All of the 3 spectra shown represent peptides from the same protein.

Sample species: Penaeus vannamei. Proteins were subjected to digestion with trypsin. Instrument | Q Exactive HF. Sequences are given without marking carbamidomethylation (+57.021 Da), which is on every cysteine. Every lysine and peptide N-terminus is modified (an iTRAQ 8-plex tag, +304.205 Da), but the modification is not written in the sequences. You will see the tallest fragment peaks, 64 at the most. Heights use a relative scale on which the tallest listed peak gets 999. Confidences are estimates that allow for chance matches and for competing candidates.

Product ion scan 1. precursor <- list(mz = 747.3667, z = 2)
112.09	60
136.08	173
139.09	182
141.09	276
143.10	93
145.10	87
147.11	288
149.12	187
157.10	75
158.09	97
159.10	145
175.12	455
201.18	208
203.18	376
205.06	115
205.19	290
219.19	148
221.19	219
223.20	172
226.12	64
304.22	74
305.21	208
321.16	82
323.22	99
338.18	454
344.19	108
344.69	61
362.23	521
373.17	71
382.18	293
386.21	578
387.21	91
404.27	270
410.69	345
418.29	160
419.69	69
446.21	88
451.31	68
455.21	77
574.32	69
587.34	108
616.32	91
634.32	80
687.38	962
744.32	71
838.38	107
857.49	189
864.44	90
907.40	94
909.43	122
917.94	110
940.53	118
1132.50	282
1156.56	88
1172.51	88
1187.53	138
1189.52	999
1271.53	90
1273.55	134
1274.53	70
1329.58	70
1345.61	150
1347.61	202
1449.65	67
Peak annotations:
* 175.12 = y1
* 338.18 = y2
* 744.32 = y5
* 907.40 = y6
* 1132.50 = y8
* 362.23 = b1
* 587.34 = b3
* 864.44 = b5
* 1156.56 = b7
* 158.09 = y1-NH3
* 321.16 = y2-NH3
* 112.09 = Imm-R-NH3
* 136.08 = Imm-Y
Peptide matches:
  GPQYNYEYR	high, 99%

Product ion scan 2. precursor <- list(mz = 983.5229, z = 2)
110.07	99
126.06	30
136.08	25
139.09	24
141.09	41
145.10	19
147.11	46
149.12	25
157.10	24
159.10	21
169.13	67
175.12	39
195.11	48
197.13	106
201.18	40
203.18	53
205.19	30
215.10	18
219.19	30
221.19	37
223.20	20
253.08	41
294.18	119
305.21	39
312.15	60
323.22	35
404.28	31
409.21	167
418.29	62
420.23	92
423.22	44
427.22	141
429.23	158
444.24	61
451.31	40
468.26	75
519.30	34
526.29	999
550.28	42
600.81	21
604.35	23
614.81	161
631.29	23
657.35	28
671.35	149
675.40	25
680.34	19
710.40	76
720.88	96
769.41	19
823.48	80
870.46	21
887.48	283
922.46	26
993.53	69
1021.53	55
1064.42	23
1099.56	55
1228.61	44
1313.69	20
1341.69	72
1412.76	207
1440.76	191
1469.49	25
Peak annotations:
* 429.23 = y4
* 526.29 = y5
* 420.23 = b1
* 519.30 = b2
* 675.40 = b3
* 887.48 = b5
* 1099.56 = b7
* 550.28 = b7++
* 1228.61 = b8
* 614.81 = b8++
* 1341.69 = b9
* 671.35 = b9++
* 1440.76 = b10
* 720.88 = b10++
* 769.41 = b11++
* 215.10 = y2-H2O
* 870.46 = b5-NH3
* 1313.69 = a9
* 1412.76 = a10
* 169.13 = internal VP-CO
* 195.11 = internal PP
* 197.13 = internal VP
* 294.18 = internal VPP
* 312.15 = internal PVD
* 409.21 = internal PPVD
* 468.26 = internal VRPD
Peptide matches:
  DVRPDPDELVPPVDV	high, 99%

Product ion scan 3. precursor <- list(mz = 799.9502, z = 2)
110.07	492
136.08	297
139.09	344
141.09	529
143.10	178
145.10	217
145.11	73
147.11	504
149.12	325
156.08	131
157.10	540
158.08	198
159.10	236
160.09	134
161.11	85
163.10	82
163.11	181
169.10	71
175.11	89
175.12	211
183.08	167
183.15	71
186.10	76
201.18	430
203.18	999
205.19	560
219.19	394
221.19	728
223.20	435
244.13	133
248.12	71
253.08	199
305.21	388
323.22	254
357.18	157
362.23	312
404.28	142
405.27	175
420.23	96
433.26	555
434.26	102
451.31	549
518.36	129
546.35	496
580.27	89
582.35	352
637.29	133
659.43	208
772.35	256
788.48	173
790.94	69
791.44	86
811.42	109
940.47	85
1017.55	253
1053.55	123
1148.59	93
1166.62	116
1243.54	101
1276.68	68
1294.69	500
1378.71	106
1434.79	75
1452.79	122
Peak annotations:
* 451.31 = y1
* 582.35 = y2
* 811.42 = y4
* 940.47 = y5
* 1053.55 = y6
* 1166.62 = y7
* 362.23 = b1
* 433.26 = b2
* 546.35 = b3
* 659.43 = b4
* 788.48 = b5
* 1017.55 = b7
* 1148.59 = b8
* 405.27 = a2
* 518.36 = a3
* 790.94 = precursor-H2O++
* 791.44 = precursor-NH3++
* 305.21 = whole tag
Peptide matches:
  GAILENDMK	high, 99%

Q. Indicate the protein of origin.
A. Uncharacterized protein (C7M84_008995, A0A3R7MC62).

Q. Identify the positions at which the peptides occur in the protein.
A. GPQYNYEYR (164-172), DVRPDPDELVPPVDV (250-264), GAILENDMK (610-618).

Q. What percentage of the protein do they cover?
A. 33/745 residues (4%).